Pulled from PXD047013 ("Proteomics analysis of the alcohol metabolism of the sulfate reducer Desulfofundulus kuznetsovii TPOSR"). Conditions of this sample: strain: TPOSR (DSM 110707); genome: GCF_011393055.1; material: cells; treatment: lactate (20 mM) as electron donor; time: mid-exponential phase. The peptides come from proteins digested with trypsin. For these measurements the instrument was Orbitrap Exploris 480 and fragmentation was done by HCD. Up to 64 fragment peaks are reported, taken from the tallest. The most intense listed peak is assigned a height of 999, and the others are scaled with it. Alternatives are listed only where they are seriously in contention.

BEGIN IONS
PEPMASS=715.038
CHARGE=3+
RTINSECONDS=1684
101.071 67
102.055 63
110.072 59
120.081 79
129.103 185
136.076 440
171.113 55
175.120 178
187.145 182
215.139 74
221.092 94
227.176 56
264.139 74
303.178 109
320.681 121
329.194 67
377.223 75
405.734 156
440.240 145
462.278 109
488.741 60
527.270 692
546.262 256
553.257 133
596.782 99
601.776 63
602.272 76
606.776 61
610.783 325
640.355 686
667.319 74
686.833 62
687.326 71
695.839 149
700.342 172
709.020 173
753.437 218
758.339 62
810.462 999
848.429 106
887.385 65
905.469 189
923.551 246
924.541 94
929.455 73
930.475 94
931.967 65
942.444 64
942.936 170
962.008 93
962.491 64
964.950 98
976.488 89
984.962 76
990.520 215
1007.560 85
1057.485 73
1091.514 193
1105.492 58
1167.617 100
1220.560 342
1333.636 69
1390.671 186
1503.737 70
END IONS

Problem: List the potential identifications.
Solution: YGITRQEQDELGLLSHQR
How sure: 99%

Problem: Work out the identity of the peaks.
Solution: 810.462 = y7, 527.270 = y4, 640.355 = y5, 136.076 = immonium Y, 1220.560 = b10, 610.783 = b10++, 546.262 = b9++, 923.551 = y8, 753.437 = y6, 990.520 = y17++, 1091.514 = b9, 905.469 = y15++, 1390.671 = b12, 187.145 = int(IT-CO), 175.120 = y1, 405.734 = y7++, 695.839 = b12++, 440.240 = y3, 320.681 = y5++, 303.178 = y2, 462.278 = y8++, 848.429 = b7, 1167.617 = y10, 221.092 = b2, 962.008 = y16++, 976.488 = b8, 602.272 = b10-NH3++, 377.223 = y6++, 667.319 = b11++, 264.139 = y4++, 215.139 = int(IT), 687.326 = b12-NH3++, 1503.737 = b13, 1333.636 = b11, 101.071 = immonium Q, 102.055 = immonium E, 601.776 = b10-H2O++, 686.833 = b12-H2O++, 110.072 = immonium H, 227.176 = int(LL), 171.113 = int(GI)

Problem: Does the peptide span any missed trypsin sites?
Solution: Number missed: 1, directly after R5.

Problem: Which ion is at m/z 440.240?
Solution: mz=440.240; ion=y3; description=the last 3 residues (HQR), charge 1+

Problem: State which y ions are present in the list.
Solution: y1, y2, y3, y4, y5, y6, y7, y8, y10, y15, y16 and y17.

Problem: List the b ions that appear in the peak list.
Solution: b2, b7, b8, b9, b10, b11, b12 and b13.